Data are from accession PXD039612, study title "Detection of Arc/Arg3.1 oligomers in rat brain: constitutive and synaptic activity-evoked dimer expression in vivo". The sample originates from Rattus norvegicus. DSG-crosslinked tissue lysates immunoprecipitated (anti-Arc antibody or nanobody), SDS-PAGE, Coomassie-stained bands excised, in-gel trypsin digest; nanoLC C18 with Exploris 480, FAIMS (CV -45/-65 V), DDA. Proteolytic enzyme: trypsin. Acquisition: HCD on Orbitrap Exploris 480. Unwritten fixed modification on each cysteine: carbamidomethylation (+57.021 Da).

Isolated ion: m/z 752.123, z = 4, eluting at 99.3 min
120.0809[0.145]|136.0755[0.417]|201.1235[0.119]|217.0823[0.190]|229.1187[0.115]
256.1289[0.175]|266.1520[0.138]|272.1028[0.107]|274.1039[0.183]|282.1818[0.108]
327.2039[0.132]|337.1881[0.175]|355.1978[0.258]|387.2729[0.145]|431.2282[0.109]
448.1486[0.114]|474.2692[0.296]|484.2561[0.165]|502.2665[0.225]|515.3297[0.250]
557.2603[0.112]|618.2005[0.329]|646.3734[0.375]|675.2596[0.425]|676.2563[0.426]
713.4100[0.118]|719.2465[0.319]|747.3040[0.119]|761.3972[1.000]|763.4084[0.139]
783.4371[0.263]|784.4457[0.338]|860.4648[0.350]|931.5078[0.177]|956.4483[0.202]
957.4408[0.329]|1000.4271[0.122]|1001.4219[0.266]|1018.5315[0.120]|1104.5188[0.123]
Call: VEQAEFSELNLVAHADGTYAVDMQVLR
Confidence: high
Lower-ranked matches: none
Mods: none; Formula: C131H205N35O44S; Source protein: Synapsin-2 (Syn2, Q63537); Location: 144-170; Measured neutral mass: 3004.463 Da
Annotation:
* 120.0809 = F immonium
* 136.0755 = Y immonium
* 201.1235 = a2
* 229.1187 = b2
* 274.1039 = internal DGT
* 327.2039 = internal NLV
* 387.2729 = y3
* 515.3297 = y4
* 557.2603 = b5
* 646.3734 = y5
* 761.3972 = y6
* 860.4648 = y7
* 931.5078 = y8
* 956.4483 = b18++